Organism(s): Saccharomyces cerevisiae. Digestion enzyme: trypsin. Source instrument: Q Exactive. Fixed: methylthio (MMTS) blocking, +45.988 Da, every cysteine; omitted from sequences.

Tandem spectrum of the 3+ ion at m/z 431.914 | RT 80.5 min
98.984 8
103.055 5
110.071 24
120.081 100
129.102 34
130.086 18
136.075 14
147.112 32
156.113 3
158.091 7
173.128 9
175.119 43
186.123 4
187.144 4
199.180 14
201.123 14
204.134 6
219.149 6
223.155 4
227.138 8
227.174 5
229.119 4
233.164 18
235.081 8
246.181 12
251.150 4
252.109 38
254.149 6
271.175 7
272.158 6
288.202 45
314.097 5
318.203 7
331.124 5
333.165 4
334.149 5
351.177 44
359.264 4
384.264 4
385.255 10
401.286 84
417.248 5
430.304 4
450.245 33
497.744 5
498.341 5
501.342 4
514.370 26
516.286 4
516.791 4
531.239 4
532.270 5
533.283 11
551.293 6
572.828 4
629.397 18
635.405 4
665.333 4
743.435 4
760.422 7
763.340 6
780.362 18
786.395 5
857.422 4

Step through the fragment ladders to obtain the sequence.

With m/z 431.914 and charge 3+, the precursor has a neutral mass of 1292.720 Da.

Starting from water plus a proton (19.018), the y series reads from the C-terminus:
y1 175.119: +156.101 = R
y2 288.202: +113.083 = L/I
y3 401.286: +113.084 = L/I
y4 514.370: +113.084 = L/I
y5 629.397: +115.027 = D
y6 743.435: +114.038 = N
Going from the last y ion to the whole peptide (MH+): 550.29 = a gap, not read here

b series, read from the N-terminus, starting from a proton (1.007):
b2 252.109: +251.102 = a gap that could be H + N
b3 351.177: +99.068 = V
b4 450.245: +99.068 = V
b5 551.293: +101.048 = T
b6 665.333: +114.040 = N
b7 780.362: +115.029 = D

The steps fix {251.102}VVTNDLLLR, where a mass stands for residues that they leave open. I and L are not distinguished.

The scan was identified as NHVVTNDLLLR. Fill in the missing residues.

Gap 251.102 -> NH (251.102)
Whole peptide: calculated 1292.720 Da, measured 1292.720.

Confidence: confident, 99%
Labelled peaks: 401.286 -> y3, 288.202 -> y2, 351.177 -> b3, 175.119 -> y1, 252.109 -> b2, 450.245 -> b4, 514.370 -> y4, 110.071 -> imm H, 780.362 -> b7, 629.397 -> y5, 201.123 -> VT internal, 199.180 -> LL-CO internal, 533.283 -> b5-H2O, 173.128 -> VT-CO internal, 235.081 -> b2-NH3, 271.175 -> y2-NH3, 158.091 -> y1-NH3, 763.340 -> b7-NH3, 551.293 -> b5, 331.124 -> TND internal, 334.149 -> b3-NH3, 227.174 -> LL internal, 229.119 -> DL internal, 384.264 -> y3-NH3, 743.435 -> y6, 333.165 -> b3-H2O, 665.333 -> b6